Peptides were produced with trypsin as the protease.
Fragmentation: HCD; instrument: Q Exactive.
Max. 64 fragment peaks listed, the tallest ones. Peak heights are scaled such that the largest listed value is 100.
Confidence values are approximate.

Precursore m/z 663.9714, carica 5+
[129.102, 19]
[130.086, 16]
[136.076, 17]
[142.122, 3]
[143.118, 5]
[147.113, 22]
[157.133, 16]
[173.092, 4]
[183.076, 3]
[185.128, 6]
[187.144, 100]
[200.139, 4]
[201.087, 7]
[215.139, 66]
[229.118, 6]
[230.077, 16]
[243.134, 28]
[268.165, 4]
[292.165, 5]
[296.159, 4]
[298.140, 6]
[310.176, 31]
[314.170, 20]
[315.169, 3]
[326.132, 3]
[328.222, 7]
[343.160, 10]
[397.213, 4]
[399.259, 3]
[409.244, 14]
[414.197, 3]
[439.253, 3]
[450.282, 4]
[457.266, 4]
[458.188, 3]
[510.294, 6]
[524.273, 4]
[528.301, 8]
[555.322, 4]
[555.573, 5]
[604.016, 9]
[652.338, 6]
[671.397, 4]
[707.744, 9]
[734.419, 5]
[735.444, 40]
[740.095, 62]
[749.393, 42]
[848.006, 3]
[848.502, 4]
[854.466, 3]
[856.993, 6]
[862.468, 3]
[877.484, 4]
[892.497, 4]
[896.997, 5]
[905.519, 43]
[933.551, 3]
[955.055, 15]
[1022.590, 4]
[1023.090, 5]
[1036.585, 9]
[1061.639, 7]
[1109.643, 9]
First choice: TLLEAIDNIDPPVRPSDKPLRLPLQDVYK
Posterior probability: 0.99
PTMs: none | Monoisotopic mass: 3314.8238 Da | Precursor error: -1.0 ppm | Bond coverage: 14 of 28 | Precursor neutral mass: 3314.821 Da
Assigned peaks: 129.102 (y1-H2O), 130.086 (y1-NH3), 136.076 (immonium Y), 147.113 (y1), 157.133 (int(AI-CO)), 173.092 (int(EA-CO)), 183.076 (int(EA-H2O)), 185.128 (int(AI)), 187.144 (a2), 201.087 (int(EA)), 215.139 (b2), 229.118 (int(ID)), 230.077 (int(DN)), 243.134 (int(LE)), 292.165 (y2-H2O), 296.159 (int(LEA-H2O)), 310.176 (y2), 314.170 (int(LEA)), 328.222 (b3), 343.160 (int(IDN)), 409.244 (y3), 414.197 (int(AIDN)), 439.253 (b4-H2O), 450.282 (int(PPVR)), 457.266 (b4), 458.188 (int(DNID)), 510.294 (b5-H2O), 524.273 (y4), 528.301 (b5), 652.338 (int(PVRPSD)), 671.397 (y11^2), 707.744 (y18^3), 735.444 (y12^2), 740.095 (y19^3), 862.468 (y7), 892.497 (y23^3), 1109.643 (y19^2)